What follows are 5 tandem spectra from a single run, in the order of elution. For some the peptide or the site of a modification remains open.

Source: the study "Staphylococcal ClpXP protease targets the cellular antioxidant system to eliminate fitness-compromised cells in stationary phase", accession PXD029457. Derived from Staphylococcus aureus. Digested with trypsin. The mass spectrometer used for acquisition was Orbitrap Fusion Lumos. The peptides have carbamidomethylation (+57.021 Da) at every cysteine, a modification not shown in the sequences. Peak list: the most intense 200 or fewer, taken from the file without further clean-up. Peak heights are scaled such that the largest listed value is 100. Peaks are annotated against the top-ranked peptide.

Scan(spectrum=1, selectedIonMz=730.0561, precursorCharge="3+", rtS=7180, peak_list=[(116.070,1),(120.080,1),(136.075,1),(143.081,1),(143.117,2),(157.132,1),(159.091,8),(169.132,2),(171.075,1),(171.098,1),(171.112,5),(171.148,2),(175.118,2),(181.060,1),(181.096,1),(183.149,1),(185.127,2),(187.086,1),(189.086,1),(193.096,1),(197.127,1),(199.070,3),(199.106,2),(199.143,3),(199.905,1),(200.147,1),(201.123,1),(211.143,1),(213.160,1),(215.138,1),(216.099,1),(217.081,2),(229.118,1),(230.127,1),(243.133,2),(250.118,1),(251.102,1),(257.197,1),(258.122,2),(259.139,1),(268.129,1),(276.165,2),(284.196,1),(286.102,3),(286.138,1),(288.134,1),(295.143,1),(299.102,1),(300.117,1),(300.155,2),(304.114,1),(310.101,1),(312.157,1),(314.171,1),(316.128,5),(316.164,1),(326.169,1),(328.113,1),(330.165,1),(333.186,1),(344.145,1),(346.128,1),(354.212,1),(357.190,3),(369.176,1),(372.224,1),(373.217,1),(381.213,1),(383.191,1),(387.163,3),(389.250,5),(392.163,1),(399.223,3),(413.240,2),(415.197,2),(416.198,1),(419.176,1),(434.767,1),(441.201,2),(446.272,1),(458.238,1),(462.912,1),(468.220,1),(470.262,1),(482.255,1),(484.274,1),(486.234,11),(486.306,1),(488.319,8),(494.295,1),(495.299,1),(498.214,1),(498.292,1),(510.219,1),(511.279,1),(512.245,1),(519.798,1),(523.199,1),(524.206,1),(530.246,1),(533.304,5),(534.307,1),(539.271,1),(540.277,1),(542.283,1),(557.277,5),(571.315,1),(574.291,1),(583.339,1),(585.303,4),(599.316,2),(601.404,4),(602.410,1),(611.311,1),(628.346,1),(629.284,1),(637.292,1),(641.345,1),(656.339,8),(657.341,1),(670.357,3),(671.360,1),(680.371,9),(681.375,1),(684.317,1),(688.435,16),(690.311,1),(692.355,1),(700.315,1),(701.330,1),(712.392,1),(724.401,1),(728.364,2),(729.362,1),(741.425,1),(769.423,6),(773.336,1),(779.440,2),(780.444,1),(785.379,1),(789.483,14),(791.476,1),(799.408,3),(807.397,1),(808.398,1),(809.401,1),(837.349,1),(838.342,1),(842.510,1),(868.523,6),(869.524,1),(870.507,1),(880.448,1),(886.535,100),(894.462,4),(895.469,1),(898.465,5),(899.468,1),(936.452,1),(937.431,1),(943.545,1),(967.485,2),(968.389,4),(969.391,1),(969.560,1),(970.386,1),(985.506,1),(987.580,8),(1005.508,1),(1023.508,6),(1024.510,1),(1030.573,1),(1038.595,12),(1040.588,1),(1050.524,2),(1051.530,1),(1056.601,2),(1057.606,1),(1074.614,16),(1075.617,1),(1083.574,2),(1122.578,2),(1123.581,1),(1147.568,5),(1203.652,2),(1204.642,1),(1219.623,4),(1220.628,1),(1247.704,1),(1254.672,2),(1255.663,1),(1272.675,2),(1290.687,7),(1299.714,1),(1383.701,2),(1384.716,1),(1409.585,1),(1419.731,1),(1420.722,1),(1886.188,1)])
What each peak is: y8 = 886.535; y6 = 688.435; y10 = 1074.614; y7 = 789.483; b4 = 486.234; y4 = 488.319; y9 = 987.580; b6 = 656.339; W immonium = 159.091; y12 = 1290.687; y8-18 = 868.523; b7 = 769.423; internal-WE = 316.128; y3 = 389.250; b2 = 171.112; b8 = 898.465; b5 = 585.303; y5 = 601.404; internal-PTSL = 399.223; internal-AWE = 387.163; internal-SES-18 = 286.102; internal-ES-18 = 199.070; b3 = 357.190; y12-18 = 1272.675; internal-ES = 217.081; y1 = 175.118; internal-TP = 199.106; internal-WEV = 415.197; y10-18 = 1056.601; y11 = 1203.652; y2 = 276.165; internal-AW = 258.122; a2 = 143.117; internal-AL = 185.127; b9-18 = 967.485; internal-EVAL = 413.240; internal-LE = 243.133; internal-EVA = 300.155; internal-PTSLV = 498.292; internal-ST-18 = 171.075; y13 iso1 = 1420.722; y9(2+) = 494.295; internal-ST = 189.086; internal-STP-18 = 268.129; a4 = 458.238; internal-ALE = 314.171; internal-VAL = 284.196; internal-LT-18 = 197.127; internal-AL-28 = 157.132; a6 = 628.346; internal-TP-18 = 181.096; internal-EV = 229.118; y13 = 1419.731; a7 = 741.425; internal-SL = 201.123; b9 = 985.506; internal-LES-18 = 312.157; internal-LT = 215.138; b8-18 = 880.448; internal-STP = 286.138; internal-LES = 330.165; y8-18(2+) = 434.767; internal-WE-28 = 288.134; b4-18 = 468.220; internal-SES = 304.114; y2-17 = 259.139; y3-17 = 372.224; internal-LV = 213.160; internal-AW-28 = 230.127; y8-18 iso1 = 869.524; y5 iso1 = 602.410; y10-18 iso1 = 1057.606; b8 iso1 = 899.468; b6 iso1 = 657.341; y10 iso1 = 1075.617; internal-WEV iso1 = 416.198
First choice: VAWEVALESESTPTSLVLTR
Probability: 99%
Calculated mass: 2187.1423 Da; Mass error: +1.9 ppm

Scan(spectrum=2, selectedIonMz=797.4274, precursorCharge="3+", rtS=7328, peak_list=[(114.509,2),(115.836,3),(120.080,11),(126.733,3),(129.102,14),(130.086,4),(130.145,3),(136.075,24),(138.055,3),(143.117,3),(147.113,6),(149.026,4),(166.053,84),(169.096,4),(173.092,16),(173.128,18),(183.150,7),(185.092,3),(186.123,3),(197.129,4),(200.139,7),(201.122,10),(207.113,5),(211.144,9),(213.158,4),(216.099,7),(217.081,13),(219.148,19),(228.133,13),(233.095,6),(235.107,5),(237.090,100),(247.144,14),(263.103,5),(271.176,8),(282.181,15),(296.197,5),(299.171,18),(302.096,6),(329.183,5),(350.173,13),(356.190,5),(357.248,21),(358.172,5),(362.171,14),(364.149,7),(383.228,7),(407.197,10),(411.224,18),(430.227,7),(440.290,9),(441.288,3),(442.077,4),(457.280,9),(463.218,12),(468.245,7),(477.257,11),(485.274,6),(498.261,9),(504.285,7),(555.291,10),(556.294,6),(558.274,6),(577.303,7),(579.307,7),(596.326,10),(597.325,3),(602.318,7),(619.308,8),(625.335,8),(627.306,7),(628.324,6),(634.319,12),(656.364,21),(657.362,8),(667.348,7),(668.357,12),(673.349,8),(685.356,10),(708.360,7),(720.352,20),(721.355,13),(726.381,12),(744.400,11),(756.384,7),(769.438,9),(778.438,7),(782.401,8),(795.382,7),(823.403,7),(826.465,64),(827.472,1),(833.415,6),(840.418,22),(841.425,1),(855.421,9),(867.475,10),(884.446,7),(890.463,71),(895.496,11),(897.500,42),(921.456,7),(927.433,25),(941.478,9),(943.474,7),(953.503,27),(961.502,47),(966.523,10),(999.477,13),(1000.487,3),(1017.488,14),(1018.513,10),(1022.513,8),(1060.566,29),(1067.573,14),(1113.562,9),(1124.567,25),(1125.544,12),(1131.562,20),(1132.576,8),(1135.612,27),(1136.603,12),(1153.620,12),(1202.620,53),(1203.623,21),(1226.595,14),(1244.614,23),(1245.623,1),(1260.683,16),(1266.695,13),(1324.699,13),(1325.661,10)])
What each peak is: y8 = 890.463; y8-64 = 826.465; y9 = 961.502; y9-64 = 897.500; y10-64 = 1060.566; b9 = 953.503; b11-18 = 1135.612; y10 = 1124.567; Y immonium = 136.075; b8 = 840.418; y3 = 357.248; y6-64 = 656.364; y6 = 720.352; y12-64 = 1260.683; y1-18 = 129.102; y6 iso1 = 721.355; b12 = 1266.695; y12 = 1324.699; b11 = 1153.620; b7 = 726.381; b9(2+) = 477.257; y4-64 = 440.290; b21-18(2+) = 1113.562; y6-64 iso1 = 657.362; b6 = 625.335; y5 = 619.308; b7-18 = 708.360; y4 = 504.285; b9-18(2+) = 468.245; b8-17 = 823.403; b11(2+) = 577.303; y1 = 147.113; b3 = 358.172; internal-ITN = 329.183; y1-17 = 130.086; b8 iso1 = 841.425; y8-64 iso1 = 827.472
First choice: DNKPGITNLISIYAGLTDM(ox)PIK
Probability: 99%
Calculated mass: 2389.2563 Da; Mass error: +1.7 ppm

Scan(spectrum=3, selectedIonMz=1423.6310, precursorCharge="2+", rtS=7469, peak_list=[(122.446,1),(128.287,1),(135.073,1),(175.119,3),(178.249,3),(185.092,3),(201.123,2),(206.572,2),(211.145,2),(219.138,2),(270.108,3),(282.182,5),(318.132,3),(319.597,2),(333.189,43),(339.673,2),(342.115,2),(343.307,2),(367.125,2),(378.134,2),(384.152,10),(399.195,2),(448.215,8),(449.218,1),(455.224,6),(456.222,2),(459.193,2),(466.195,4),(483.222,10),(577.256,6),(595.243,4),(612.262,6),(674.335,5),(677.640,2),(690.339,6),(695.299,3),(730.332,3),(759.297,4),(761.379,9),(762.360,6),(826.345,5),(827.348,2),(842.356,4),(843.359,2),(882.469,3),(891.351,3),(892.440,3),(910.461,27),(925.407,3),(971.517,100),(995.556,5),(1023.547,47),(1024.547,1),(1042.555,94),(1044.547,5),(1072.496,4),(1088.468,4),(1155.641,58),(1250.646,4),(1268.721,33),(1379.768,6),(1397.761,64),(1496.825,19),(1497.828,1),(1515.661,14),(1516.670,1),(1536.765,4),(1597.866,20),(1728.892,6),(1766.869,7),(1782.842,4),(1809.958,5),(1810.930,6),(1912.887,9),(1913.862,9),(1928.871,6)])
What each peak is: y2 = 333.189; b13 = 1515.661; y5 = 762.360; y7 = 1072.496; b13 iso1 = 1516.670
First choice: GYTTEM(ox)LINYEPSMQYFNEWWK
Probability: 60%
Close rivals: other (40%)
Likely interfering peptide: TTDVTGVVHLPEGTEM(ox)VM(ox)PGDNVEMTVELIAPIAIEDGTR (3+), giving y1 = 175.119; b3 = 318.132; y4 = 448.215; y5 = 577.256; b7 = 674.335; y6 = 690.339; y7 = 761.379; b9 = 910.461; y9 = 971.517; b10 = 1023.547; y10 = 1042.555; y11 = 1155.641; y12 = 1268.721; y13 = 1397.761; y14 = 1496.825

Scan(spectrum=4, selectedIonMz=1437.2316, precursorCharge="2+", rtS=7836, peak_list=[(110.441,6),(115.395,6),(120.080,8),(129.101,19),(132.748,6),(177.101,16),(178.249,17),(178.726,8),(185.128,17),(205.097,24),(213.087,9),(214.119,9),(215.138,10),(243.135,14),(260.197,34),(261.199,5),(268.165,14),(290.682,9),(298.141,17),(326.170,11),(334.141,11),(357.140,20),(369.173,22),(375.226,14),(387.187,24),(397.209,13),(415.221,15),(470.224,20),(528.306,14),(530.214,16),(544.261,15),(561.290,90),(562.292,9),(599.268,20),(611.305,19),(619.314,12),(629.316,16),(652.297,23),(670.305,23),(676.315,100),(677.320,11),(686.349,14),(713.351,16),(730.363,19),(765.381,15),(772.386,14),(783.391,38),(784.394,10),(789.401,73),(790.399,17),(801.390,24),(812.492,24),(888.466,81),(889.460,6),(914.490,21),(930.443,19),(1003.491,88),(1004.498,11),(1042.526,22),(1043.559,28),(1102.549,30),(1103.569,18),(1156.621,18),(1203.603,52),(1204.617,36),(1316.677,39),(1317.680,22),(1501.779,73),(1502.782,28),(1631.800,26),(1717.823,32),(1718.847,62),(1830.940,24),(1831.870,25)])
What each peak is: y6 = 676.315; y5 = 561.290; y9 = 1003.491; y8 = 888.466; y7 = 789.401; y14 = 1501.779; y11 = 1203.603; y12 = 1316.677; b8-18 = 783.391; y11 iso1 = 1204.617; y2 = 260.197; y16 = 1717.823; y10 = 1102.549; y14 iso1 = 1502.782; b8 = 801.390; b4 = 387.187; y17 = 1830.940; b4-18 = 369.173; y12 iso1 = 1317.680; b9 = 914.490; b7 = 730.363; y1-18 = 129.101; b6-18 = 611.305; b11 = 1156.621; b2 = 185.128; y7 iso1 = 790.399; b6 = 629.316; internal-IETA = 415.221; y5-17 = 544.261; y7-17 = 772.386; internal-IE = 243.135; y3 = 375.226; y9 iso1 = 1004.498; y6 iso1 = 677.320; b8-18 iso1 = 784.394; internal-LT = 215.138; y5 iso1 = 562.292; y2 iso1 = 261.199
First choice: LADSIETALELSEGQLTVDVIDGEDLK
Probability: 99%
Calculated mass: 2872.4441 Da; Mass error: +1.6 ppm

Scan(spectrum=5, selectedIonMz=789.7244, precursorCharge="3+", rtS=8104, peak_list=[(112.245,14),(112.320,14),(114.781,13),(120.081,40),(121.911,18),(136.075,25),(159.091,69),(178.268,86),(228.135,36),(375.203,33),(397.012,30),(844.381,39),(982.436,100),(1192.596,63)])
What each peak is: y8 = 982.436; W immonium = 159.091; y10 = 1192.596; F immonium = 120.081; b2 = 228.135; b3 = 375.203; Y immonium = 136.075
First choice: LNFLWVTDWPLLEYDEDAK
Probability: 60%
Close rivals: other (40%)